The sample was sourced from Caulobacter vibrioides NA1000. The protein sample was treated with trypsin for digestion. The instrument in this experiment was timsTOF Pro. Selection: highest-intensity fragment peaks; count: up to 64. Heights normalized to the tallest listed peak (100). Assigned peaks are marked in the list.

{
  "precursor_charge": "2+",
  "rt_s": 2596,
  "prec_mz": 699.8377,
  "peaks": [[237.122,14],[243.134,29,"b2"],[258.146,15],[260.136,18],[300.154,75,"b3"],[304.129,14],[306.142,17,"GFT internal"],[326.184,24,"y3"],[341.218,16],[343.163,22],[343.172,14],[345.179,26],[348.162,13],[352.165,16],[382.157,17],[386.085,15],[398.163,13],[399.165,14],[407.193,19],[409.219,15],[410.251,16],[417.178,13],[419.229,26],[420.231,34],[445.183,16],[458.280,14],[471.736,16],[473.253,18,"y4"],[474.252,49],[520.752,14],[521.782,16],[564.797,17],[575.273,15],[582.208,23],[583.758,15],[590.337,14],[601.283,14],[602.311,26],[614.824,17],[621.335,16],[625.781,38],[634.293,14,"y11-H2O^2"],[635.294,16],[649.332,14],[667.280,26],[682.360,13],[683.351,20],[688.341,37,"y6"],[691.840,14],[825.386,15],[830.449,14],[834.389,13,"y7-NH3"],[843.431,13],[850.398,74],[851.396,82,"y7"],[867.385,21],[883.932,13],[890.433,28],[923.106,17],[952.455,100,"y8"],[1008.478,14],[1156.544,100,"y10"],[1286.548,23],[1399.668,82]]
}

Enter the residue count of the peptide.
12 residues long.

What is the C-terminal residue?
G, glycine.

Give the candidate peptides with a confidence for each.
LEGFTYSQFIHG
Confidence: near certain

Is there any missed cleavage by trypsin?
None were missed.